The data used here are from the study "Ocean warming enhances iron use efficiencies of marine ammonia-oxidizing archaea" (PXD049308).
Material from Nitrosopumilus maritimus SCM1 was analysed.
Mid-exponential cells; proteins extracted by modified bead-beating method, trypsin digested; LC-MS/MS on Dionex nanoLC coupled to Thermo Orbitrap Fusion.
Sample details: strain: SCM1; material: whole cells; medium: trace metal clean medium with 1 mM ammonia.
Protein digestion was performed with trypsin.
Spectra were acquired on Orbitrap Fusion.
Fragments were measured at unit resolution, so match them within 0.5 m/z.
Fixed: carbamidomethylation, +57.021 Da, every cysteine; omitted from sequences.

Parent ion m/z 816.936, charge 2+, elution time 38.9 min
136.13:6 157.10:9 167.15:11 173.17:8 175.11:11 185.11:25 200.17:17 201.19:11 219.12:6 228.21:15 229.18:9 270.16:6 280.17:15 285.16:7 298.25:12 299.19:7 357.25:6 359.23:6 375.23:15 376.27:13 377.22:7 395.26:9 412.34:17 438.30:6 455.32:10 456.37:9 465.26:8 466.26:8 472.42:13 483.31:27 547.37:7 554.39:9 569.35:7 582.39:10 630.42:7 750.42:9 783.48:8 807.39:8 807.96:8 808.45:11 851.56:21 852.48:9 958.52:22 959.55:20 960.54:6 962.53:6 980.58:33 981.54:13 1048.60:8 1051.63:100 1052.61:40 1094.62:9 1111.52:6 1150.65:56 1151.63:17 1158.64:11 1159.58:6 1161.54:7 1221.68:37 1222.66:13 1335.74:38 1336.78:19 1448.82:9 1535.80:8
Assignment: PSINAVAETYDLALR (very strong)
Modifications: none | Calculated monoisotopic mass: 1631.8519 Da | Matched intensity: 71% | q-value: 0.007 | Protein match: Vinylacetyl-CoA Delta-isomerase (Nmar_0207, A9A1Y2) | Protein positions: 43-57 | Residues the ladder does not order: Y10-D11, A13-L14
Marked peaks: {"imm. Y": 136.13, "a2": 157.10, "b2-H2O": 167.15, "y1": 175.11, "b2": 185.11, "b3-H2O": 280.17, "b3": 298.25, "y3": 359.23, "b4-NH3": 395.26, "b4": 412.34, "a5 or y4-NH3": 455.32, "b5-H2O": 465.26, "b5-NH3": 466.26, "y4": 472.42, "b5": 483.31, "a6": 554.39, "y5-H2O": 569.35, "b6": 582.39, "y6": 750.42, "precursor-H2O 2+": 807.96, "y7": 851.56, "y7 iso1": 852.48, "y8-H2O": 962.53, "y8": 980.58, "y8 iso1": 981.54, "y9": 1051.63, "y9 iso1": 1052.61, "y10": 1150.65, "y10 iso1": 1151.63, "b11": 1161.54, "y11": 1221.68, "y11 iso1": 1222.66, "y12": 1335.74, "y12 iso1": 1336.78, "y13": 1448.82, "y14": 1535.80}